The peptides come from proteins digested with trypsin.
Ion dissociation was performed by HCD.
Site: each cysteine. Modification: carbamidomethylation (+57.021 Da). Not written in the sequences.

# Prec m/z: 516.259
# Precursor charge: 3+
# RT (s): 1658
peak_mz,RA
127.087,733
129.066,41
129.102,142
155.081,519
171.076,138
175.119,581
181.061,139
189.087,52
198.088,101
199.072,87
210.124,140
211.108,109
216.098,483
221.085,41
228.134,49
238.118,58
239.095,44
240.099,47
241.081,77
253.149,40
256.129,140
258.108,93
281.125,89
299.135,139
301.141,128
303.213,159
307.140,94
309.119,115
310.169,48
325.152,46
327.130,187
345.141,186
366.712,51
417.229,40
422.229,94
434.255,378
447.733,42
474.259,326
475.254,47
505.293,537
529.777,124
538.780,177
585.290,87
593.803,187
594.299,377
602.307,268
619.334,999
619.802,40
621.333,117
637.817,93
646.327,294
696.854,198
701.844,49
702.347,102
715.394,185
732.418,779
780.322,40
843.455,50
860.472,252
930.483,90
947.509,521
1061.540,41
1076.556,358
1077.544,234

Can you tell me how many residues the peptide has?
The peptide is 14 residues long.

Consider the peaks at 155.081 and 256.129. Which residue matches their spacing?
Between the peaks lies a gap of 101.048, matching threonine (T), for which the residue mass is 101.048.

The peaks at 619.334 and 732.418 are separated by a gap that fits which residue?
The residue matching the gap of 113.084 is leucine or isoleucine (L/I), residue mass 113.084.

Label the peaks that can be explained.
y1 = 175.119, y2 = 303.213, y3 = 434.255, y4 = 505.293, y4++ = 253.149, y5 = 619.334, y5++ = 310.169, y6 = 732.418, y6++ = 366.712, y7 = 860.472, y8 = 947.509, y8++ = 474.259, y9 = 1076.556, y9++ = 538.780, y11++ = 646.327, y12++ = 696.854, b2 = 155.081, b3 = 256.129, y3-NH3 = 417.229, y5-NH3 = 602.307, y6-NH3 = 715.394, y7-NH3 = 843.455, y7-NH3++ = 422.229, y8-NH3 = 930.483, y9-H2O++ = 529.777, y10-H2O++ = 593.803, y10-NH3++ = 594.299, y11-NH3++ = 637.817, b3-H2O = 238.118, b4-H2O = 325.152, a2 = 127.087, a3 = 228.134, internal TS-H2O = 171.076, internal TS = 189.087, internal SQ-H2O = 198.088, internal SQ = 216.098, internal QE-H2O = 240.099, internal QE = 258.108, internal SQE-H2O = 327.130, internal SQE = 345.141

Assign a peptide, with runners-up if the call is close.
GPTSQESQLNAMKR
Conf.: firm

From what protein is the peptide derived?
Integrator complex subunit 12 (INTS12, Q96CB8), residues 434 to 447.

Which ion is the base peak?
m/z 619.334 corresponds to y5, i.e. the last 5 residues (NAMKR), charge 1+.

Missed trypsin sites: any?
After K13; 1 in total.

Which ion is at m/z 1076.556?
That's y9 at m/z 1076.556, in other words the last 9 residues (ESQLNAMKR), charge 1+.